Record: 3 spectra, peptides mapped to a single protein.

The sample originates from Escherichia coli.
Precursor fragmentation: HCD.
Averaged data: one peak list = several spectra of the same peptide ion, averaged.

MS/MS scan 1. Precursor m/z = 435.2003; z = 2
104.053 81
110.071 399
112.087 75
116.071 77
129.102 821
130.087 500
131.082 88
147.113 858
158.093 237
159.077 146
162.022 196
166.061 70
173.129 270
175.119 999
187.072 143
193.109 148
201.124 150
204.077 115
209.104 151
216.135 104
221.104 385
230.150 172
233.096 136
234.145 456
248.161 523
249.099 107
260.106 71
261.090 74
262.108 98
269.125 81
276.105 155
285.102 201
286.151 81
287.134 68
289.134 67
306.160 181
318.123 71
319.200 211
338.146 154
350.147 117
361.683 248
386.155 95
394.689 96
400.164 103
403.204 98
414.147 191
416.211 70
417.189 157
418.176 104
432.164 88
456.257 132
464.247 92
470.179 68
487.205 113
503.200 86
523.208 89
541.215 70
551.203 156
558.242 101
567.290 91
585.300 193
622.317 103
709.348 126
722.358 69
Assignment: M[+15.9949]HEHATK
Probability correct: 99%
Next best: none in contention
Fragment matches: imm M 104.053, imm H 110.071, y1-H2O 129.102, y1-NH3 130.087, y1 147.113, b2-CH4SO 221.104, y2-H2O 230.150, y2 248.161, b4 2+ 276.105, b2 285.102, y3 319.200, int EHA 338.146, b3-CH4SO 350.147, y6 2+ 361.683, precursor-CH4SO 2+ 403.204, b3 414.147, y4 456.257, b4-CH4SO 487.205, a4 523.208, b4 551.203, b5-CH4SO 558.242, y5-H2O 567.290, y5 585.300, y6 722.358

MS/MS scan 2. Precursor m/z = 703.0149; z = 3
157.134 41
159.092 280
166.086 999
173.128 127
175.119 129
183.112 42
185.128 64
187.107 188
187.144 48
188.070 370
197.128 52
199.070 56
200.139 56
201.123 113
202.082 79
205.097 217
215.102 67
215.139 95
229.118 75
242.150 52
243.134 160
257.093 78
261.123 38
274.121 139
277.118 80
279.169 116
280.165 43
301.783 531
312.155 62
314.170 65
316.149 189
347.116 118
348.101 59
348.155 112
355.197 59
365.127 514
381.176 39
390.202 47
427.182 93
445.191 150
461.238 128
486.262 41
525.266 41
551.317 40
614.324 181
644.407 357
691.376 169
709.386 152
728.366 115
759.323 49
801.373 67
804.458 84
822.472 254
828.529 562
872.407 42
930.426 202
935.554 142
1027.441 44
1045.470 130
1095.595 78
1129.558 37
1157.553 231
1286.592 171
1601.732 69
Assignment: LRDTQNSDNIESLDVAGLF
Probability correct: 99%
Next best: none in contention
Fragment matches: y1 166.086, int AGL 242.150, y2 279.169, int SLD 316.149, int ESLD 445.191, b4 486.262, b5 614.324, b6 728.366, b14 2+ 801.373, b8 930.426, b9-NH3 1027.441, a10 1129.558, b10 1157.553, b11 1286.592, b14 1601.732

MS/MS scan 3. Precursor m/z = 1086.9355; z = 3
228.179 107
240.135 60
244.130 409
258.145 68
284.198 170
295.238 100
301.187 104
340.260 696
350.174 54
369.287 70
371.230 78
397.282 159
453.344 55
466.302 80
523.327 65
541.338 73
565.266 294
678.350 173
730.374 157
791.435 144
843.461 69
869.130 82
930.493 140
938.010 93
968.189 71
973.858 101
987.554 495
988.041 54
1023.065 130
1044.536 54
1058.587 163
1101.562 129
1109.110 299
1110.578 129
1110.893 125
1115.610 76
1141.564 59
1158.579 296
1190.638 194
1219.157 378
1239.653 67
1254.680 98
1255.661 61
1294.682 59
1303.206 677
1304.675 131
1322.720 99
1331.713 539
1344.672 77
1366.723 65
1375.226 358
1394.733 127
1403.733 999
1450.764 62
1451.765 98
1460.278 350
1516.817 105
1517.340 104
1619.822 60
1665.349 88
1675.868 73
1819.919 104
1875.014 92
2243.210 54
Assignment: LLILGSGPAGYTAAVYAARANLQPVLITGMEK
Probability correct: 99%
Next best: none in contention
Fragment matches: int TAA 244.130, y2-H2O 258.145, int ILG 284.198, b3 340.260, int ILGS 371.230, int LILG 397.282, b4 453.344, y5 565.266, y6 678.350, y7 791.435, y17 2+ 938.010, y29 3+ 973.858, y9 987.554, y19 2+ 1023.065, y20 2+ 1058.587, y21 2+ 1109.110, y10 1115.610, y22 2+ 1190.638, y23 2+ 1219.157, y24 2+ 1254.680, y25-NH3 2+ 1294.682, y25 2+ 1303.206, y26 2+ 1331.713, y27 2+ 1375.226, y28-H2O 2+ 1394.733, y28 2+ 1403.733, y29-NH3 2+ 1451.765, y29 2+ 1460.278, y30 2+ 1516.817, y30 2+ iso1 1517.340, y17 1875.014

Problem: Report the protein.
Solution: Thioredoxin reductase (trxB, P0A9P4).

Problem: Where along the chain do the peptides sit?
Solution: LLILGSGPAGYTAAVYAARANLQPVLITGMEK (9-40), MHEHATK (69-75), LRDTQNSDNIESLDVAGLF (223-241).

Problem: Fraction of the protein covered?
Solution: 58 of 321 residues, which is 18%.